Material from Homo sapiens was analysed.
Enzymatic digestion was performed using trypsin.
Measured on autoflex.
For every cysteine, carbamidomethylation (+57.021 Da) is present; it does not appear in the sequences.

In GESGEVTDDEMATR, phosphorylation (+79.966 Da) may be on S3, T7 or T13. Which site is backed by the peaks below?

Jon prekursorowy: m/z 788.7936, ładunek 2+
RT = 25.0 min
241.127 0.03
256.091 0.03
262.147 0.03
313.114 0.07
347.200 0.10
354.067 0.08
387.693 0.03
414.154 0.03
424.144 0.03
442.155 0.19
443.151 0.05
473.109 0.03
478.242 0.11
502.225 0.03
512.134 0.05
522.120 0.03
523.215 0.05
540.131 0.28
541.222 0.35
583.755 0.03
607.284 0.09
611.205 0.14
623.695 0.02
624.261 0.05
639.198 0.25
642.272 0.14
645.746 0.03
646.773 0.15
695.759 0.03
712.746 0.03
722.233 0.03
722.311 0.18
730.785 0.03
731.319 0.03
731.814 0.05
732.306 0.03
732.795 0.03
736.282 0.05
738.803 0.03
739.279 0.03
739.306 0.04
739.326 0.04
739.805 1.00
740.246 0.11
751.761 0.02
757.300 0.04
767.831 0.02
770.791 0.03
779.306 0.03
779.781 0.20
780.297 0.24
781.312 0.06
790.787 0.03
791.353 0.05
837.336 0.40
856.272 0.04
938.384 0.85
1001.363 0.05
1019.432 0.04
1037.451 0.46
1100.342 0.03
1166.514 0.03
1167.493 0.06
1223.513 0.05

Judged by b5 at 540.131, y8 at 938.384 and y9 at 1037.451, the fit is to S3 and not to T7. On the basis of y7 at 837.336, y8 at 938.384 and y9 at 1037.451, the site that fits is S3, not T13. The site is S3, that is, GES(ph)GEVTDDEMATR.

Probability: 0.99
Fragment ions: 256.09 [b3-98], 313.11 [b4-98], 347.20 [y3], 354.07 [b3], 442.16 [b5-98], 478.24 [y4], 512.13 [a5], 522.12 [b5-18], 540.13 [b5], 541.22 [b6-98], 583.76 [y10^2+], 607.28 [y5], 611.21 [a6], 639.20 [b6], 642.27 [b7-98], 646.77 [y12-98^2+], 695.76 [y12^2+], 722.23 [b7-18], 722.31 [y6], 739.81 [p-98^2+], 740.25 [b7], 751.76 [y13-17^2+], 757.30 [b8-98], 779.78 [p-18^2+], 837.34 [y7], 938.38 [y8], 1001.36 [b10-98], 1019.43 [y9-18], 1037.45 [y9], 1223.51 [y11]